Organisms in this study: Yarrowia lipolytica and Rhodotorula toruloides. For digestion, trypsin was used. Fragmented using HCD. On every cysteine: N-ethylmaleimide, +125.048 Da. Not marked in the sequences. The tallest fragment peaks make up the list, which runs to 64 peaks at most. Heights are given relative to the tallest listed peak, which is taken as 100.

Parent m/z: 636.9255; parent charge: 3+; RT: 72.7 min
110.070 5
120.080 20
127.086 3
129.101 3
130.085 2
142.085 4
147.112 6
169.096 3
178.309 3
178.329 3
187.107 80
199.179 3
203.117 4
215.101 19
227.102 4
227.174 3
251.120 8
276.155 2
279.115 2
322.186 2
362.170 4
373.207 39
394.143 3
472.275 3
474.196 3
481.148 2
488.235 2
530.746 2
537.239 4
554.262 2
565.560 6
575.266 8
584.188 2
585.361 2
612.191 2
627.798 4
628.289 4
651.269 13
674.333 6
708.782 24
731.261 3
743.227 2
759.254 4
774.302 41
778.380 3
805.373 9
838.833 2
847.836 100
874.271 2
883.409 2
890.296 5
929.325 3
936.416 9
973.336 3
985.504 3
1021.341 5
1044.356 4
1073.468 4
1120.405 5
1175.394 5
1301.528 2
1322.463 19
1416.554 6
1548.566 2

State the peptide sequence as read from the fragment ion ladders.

In neutral form, the 3+ precursor at m/z 636.9255 has a mass of 1907.755 Da.

From the C-terminus, the y series, with water plus one proton (19.018) as its origin:
y1 147.112: +128.094 = K
y2 276.155: +129.043 = E
y3 373.207: +97.052 = P
y4 488.235: +115.028 = D
y5 575.266: +87.031 = S
y6 674.333: +99.067 = V
y7 805.373: +131.040 = M
y8 936.416: +131.043 = M
y9 1073.468: +137.052 = H
y10 1301.528: +228.060 = C(+125.05)
y11 1416.554: +115.026 = D
Remainder from the last y ion to MH+: 492.21 = a gap, left open

The b-ion series, read from the N-terminus, with a start of 1.007 (one proton):
b2 215.101: +214.094 = a gap, perhaps D + V
b3 362.170: +147.069 = F

Joining the ladders at b 362.170 and y 1416.554: 131.05 = M

Together the steps give {214.094}FMDCHMMVSDPEK, with each open stretch written as its mass.

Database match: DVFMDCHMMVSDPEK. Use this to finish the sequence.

- DV: calculated 214.095, observed 214.094
Calculated mass 1907.756 Da; observed 1907.755 Da.

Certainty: almost certain
Peak annotations: 110.070 -> Imm-H | 120.080 -> Imm-F | 129.101 -> y1-H2O | 130.085 -> y1-NH3 | 147.112 -> y1 | 187.107 -> y3^2+ | 215.101 -> b2 | 227.102 -> int(PE) | 251.120 -> int(FM-CO) | 276.155 -> y2 | 279.115 -> int(FM) | 362.170 -> b3 | 373.207 -> y3 | 394.143 -> int(FMD) | 481.148 -> int(DCH) | 488.235 -> y4 | 537.239 -> y9^2+ | 565.560 -> y13^3+ | 575.266 -> y5 | 612.191 -> int(MDCH) | 651.269 -> y10^2+ | 674.333 -> y6 | 708.782 -> y11^2+ | 774.302 -> y12^2+ | 805.373 -> y7 | 838.833 -> y13-H2O^2+ | 847.836 -> y13^2+ | 936.416 -> y8 | 1073.468 -> y9 | 1301.528 -> y10 | 1416.554 -> y11